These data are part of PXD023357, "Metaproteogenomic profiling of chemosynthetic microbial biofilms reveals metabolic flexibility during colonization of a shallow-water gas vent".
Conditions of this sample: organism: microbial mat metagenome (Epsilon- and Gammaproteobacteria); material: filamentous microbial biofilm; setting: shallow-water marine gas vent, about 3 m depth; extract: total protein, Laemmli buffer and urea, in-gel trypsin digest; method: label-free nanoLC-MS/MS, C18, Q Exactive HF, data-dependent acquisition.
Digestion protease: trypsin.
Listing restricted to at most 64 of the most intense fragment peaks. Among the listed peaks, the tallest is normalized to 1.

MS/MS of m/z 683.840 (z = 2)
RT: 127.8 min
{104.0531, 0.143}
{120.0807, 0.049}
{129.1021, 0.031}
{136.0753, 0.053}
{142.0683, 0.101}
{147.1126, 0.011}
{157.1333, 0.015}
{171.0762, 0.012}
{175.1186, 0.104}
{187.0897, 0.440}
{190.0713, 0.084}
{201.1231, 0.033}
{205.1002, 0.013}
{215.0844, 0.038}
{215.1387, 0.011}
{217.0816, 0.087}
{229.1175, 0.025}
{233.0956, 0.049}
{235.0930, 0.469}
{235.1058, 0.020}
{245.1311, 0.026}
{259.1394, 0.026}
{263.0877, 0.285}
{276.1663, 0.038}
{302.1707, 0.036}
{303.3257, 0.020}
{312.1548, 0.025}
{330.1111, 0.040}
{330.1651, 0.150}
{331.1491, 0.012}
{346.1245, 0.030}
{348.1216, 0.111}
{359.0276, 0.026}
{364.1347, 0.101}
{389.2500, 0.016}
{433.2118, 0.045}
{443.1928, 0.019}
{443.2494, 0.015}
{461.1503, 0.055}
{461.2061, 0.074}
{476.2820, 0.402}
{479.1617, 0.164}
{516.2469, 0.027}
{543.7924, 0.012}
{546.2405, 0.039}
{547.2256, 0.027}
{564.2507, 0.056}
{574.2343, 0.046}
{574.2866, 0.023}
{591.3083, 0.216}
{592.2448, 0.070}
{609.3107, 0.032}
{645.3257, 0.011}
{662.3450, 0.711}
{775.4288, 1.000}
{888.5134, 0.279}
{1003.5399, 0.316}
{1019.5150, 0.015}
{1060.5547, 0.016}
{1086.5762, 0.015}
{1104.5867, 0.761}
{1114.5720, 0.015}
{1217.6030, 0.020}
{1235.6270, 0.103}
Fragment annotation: 775.4288 (y7), 1104.5867 (y10), 662.3450 (y6), 235.0930 (a2), 476.2820 (y4), 1003.5399 (y9), 263.0877 (b2), 888.5134 (y8), 591.3083 (y5), 479.1617 (b4), 330.1651 (internal TDI), 104.0531 (imm. M), 348.1216 (internal MTD), 175.1186 (y1), 1235.6270 (y11), 364.1347 (b3), 217.0816 (internal TD), 461.2061 (internal MTDI), 592.2448 (b5), 564.2507 (a5), 461.1503 (b4-H2O), 233.0956 (internal MT), 574.2343 (b5-H2O), 330.1111 (internal MTD-H2O), 276.1663 (y2), 215.0844 (internal MT-H2O), 302.1707 (internal SLT), 201.1231 (internal SL), 609.3107 (y11-H2O^2), 346.1245 (b3-H2O), 259.1394 (y2-NH3), 229.1175 (internal DI), 312.1548 (internal TDI-H2O), 574.2866 (y5-NH3), 389.2500 (y3), 443.2494 (internal TDII), 1086.5762 (y10-H2O), 205.1002 (internal MT-CO), 543.7924 (y10-H2O^2), 215.1387 (internal LT)
Rank 1: MMTDIIADSLTR
Match confidence: 99%
Lower-ranked matches: none
Theoretical neutral mass: 1365.6632 Da; Share of listed intensity explained: 84%; Cleavages seen: 11 of 11